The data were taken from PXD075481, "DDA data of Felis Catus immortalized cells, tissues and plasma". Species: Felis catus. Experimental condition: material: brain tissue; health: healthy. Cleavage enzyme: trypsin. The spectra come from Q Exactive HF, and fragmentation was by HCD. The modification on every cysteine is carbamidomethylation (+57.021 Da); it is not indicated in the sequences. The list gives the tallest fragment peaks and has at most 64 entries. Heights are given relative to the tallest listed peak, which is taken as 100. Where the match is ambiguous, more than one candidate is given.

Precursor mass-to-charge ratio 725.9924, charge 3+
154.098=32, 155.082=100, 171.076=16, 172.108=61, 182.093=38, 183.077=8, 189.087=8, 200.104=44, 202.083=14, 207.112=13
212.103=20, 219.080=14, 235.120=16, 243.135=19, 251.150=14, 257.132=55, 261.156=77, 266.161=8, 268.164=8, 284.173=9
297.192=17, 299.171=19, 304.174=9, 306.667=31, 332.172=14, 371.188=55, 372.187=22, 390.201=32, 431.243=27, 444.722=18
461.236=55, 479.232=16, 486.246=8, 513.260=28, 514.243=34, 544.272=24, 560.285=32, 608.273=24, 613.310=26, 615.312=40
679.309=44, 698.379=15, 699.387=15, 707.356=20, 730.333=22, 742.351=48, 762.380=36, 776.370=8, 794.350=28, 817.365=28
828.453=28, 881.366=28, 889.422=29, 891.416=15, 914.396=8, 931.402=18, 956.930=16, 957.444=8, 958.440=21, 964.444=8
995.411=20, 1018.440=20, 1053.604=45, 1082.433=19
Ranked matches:
1. QAPPHVEFSTSNSDAM[Oxidation]AEGGK: firm
PTMs: oxidation on M16
Elemental formula: C90H138N26O35S
Calculated mass: 2174.9539 Da
Error: +0.7 ppm
Cleavages seen: 9 of 20
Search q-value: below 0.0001
Protein: A-kinase anchor protein 2 C-terminal domain-containing protein (PALM2AKAP2, A0ABI7WIE6)
Location: 573-593
Organism: Felis catus
Precursor neutral mass: 2174.955 Da
Residues whose order the peaks leave open: Q1-A2, P3-T10, S13-D14, G19-K21
Matched peaks: 171.076 internal-ST-H2O | 172.108 a2 | 182.093 b2-H2O | 183.077 b2-NH3 | 189.087 internal-ST | 200.104 b2 | 202.083 internal-SN | 219.080 internal-AM[Oxidation] | 235.120 internal-PH | 257.132 b5-H2O++ | 261.156 y3 | 306.667 b6-H2O++ | 332.172 internal-PPH | 371.188 b7-H2O++ | 372.187 y4-H2O | 390.201 y4 | 431.243 internal-PPHV | 444.722 b8-H2O++ | 461.236 y5 | 513.260 b5-H2O | 514.243 b5-NH3 | 544.272 y6-CH4SO | 560.285 internal-PPHVE | 608.273 y6 | 613.310 b6-NH3 | 615.312 y7-CH4SO | 679.309 y7 | 707.356 internal-PPHVEF | 730.333 y8-CH4SO | 742.351 b7-NH3 | 817.365 y9-CH4SO | 881.366 y9 | 889.422 b8-NH3 | 931.402 y18-H2O++ | 995.411 y10 | 1018.440 y11-CH4SO | 1082.433 y11